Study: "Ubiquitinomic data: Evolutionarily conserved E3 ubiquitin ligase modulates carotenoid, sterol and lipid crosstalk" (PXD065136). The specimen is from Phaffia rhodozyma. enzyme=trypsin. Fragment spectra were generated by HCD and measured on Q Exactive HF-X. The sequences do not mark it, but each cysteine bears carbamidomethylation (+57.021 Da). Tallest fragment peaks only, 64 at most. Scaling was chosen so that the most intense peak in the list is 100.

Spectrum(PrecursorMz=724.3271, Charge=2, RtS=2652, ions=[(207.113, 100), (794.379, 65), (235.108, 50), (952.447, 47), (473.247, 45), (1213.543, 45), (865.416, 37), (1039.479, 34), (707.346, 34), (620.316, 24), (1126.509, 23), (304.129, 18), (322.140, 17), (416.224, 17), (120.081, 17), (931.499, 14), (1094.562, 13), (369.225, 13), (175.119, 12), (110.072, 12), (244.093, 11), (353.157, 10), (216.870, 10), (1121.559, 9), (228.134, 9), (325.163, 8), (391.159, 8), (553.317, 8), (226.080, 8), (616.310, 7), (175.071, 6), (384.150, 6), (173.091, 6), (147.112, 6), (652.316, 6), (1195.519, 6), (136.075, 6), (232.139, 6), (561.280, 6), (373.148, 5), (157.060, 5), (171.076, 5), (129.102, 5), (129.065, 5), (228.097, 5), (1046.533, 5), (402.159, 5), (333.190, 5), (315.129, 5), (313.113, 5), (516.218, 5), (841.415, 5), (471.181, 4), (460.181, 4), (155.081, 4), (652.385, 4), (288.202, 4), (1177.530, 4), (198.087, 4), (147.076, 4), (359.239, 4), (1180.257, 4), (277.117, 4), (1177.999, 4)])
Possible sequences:
  SFSSSSASSFGPSGR: 0.99
Modifications: none
Elemental formula: C60H90N18O24
Monoisotopic mass: 1446.6375 Da
Precursor error: +1.5 ppm
Explained intensity: 70%
Bonds covered: 12 of 14
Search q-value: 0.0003
Taxon: Phaffia rhodozyma
Residues whose order the peaks leave open: S1-F2, P12-S13
Peak identities:
y1: 175.119
y2: 232.139
y4: 416.224
y5: 473.247
y6: 620.316
y7: 707.346
y8: 794.379
y9: 865.416
y10: 952.447
y11: 1039.479
y12: 1126.509
y13: 1213.543
b2: 235.108
b3: 322.140
b3-H2O: 304.129
b4-H2O: 391.159
a2: 207.113
int SS-CO: 147.076
int GP: 155.081
int SS-H2O: 157.060
int SS: 175.071
imm F: 120.081